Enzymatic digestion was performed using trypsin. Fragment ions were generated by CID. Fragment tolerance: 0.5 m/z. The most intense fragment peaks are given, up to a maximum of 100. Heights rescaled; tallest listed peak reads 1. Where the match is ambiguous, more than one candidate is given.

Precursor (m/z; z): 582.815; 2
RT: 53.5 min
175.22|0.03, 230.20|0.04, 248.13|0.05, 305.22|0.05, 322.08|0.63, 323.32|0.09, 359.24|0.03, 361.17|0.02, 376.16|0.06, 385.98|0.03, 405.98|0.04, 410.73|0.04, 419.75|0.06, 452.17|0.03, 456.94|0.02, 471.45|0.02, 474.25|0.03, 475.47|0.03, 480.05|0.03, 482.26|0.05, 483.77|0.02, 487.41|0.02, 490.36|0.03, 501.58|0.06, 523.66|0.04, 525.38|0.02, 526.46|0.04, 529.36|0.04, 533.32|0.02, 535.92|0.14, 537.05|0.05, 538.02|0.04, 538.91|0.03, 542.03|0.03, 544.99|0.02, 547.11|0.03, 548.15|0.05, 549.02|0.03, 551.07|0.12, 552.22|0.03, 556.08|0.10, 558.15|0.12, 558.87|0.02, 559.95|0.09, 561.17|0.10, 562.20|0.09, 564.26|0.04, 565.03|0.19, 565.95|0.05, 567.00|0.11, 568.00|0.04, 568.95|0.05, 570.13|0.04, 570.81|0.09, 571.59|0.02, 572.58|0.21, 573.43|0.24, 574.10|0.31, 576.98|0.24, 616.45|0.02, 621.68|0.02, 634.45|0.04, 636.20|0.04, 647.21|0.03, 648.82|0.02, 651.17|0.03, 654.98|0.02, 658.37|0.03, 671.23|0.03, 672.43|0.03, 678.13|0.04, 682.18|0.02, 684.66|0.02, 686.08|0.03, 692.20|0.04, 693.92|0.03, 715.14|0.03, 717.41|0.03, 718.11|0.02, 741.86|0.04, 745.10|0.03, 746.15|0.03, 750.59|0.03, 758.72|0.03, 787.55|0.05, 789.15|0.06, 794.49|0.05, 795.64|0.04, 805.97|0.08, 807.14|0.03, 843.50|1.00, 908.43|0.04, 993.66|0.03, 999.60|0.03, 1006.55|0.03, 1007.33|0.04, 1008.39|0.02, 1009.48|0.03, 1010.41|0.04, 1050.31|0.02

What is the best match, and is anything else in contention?
(+229.16)-EQALGDFR (confidence 0.90)

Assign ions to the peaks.
b6 (843.50), y2 (322.08), p-H2O 2+ (574.10), b3 (558.15), b1 (359.24), b4 (671.23)

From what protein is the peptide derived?
Probable ATP-dependent RNA helicase DDX4 (DDX4, Q9NQI0, Homo sapiens), residues 580 to 587 (shared; other genes: 1).

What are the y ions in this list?
y2.

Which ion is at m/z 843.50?
The ion b6 gives the peak at m/z 843.50; it corresponds to the first 6 residues (EQALGD), charge 1+.

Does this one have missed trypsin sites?
Missed cleavages: none.